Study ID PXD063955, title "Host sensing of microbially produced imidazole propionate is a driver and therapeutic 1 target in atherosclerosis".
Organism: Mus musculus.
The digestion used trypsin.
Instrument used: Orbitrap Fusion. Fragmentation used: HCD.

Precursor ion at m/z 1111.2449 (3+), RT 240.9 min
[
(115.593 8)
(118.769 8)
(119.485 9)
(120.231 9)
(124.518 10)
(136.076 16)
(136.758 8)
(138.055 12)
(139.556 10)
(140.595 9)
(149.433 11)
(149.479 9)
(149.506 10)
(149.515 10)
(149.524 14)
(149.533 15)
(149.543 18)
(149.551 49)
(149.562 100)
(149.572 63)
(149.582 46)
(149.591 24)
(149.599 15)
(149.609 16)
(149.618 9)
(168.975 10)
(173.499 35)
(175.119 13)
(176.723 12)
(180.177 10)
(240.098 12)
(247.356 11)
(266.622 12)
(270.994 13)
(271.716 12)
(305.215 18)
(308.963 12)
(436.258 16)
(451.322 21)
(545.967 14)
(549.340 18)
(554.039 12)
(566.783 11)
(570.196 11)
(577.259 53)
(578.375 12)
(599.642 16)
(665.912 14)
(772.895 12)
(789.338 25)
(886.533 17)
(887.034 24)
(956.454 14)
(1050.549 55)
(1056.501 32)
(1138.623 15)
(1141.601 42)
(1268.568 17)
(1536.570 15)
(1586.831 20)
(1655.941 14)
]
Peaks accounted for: 175.119: y1 | 577.259: y5 | 789.338: y7 | 1056.501: y10 | 1268.568: y12 | 1141.601: y18(2+) | 436.258: b1 | 549.340: b2 | 1050.549: b7 | 1138.623: b15(2+) | 305.215: intact tag
Rank 1: [TMTpro]-MISEGLDPELLEK[TMTpro]PDAPVPN[Deamidated]GESER [0.90]
Modified residues: a TMTpro tag on the N-terminus, a TMTpro tag on K13 and deamidation on N20; Chemical formula: C132[13C]14H237N31[15N]4O50S; Calculated monoisotopic mass: 3330.7150 Da; Share of listed intensity explained: 26%; Bonds covered: 8 of 24; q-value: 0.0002; From protein: WASH complex subunit 3 (Washc3, Q9CR27); Location: 156-180; Observed mass: 3330.713 Da; Order taken from the database: S3-D7, P8-K13, P14-D15, A16-V18, P19-N20, G21-E24